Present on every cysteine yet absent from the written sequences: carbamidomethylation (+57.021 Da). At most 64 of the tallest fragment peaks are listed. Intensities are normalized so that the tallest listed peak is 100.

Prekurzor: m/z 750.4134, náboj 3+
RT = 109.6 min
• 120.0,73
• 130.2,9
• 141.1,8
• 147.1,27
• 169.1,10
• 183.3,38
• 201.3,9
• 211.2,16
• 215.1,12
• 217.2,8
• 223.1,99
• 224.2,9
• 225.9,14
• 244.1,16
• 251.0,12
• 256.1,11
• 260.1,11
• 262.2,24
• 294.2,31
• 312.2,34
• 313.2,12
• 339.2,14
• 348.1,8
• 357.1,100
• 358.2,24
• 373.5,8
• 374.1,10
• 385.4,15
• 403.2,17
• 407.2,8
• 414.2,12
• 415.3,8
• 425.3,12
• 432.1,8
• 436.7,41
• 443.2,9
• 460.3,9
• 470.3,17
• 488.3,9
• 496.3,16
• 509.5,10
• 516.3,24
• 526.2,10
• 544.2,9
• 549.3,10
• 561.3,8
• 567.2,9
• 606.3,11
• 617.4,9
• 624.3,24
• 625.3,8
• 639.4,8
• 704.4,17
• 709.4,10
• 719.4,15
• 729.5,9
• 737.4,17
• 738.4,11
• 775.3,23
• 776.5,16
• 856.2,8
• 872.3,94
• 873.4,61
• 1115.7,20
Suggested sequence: SYPITIAAGLFNEPASFLPLK
Conf.: high, 99%
Modified residues: none; Chemical formula: C108H165N23O29; Calculated mass: 2248.2144 Da; Precursor error: +1.8 ppm; Cleavages seen: 11 of 20; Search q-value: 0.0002; Neutral mass: 2248.218 Da
Peaks accounted for: {"147.1": "y1+", "260.1": "y2+", "357.1": "y3+", "470.3": "y4+", "617.4": "y5+", "704.4": "y6+", "775.3": "y7+", "872.3": "y8+", "436.7": "y8++", "1115.7": "y10+", "251.0": "b2+", "348.1": "b3+", "339.2": "y3-H2O+", "443.2": "b4-H2O+", "544.2": "b5-H2O+", "223.1": "a2+", "120.0": "immonium F", "358.2": "y3+ iso1", "873.4": "y8+ iso1"}

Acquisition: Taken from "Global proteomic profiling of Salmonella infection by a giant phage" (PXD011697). The biological source of the sample is Salmonella phage SPN3US. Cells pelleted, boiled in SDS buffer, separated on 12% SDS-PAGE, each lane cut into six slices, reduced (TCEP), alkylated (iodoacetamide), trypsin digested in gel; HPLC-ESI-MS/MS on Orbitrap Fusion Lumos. The protease used was trypsin. Instrument of acquisition: Orbitrap Fusion Lumos. Fragment m/z values are accurate only to about 0.5.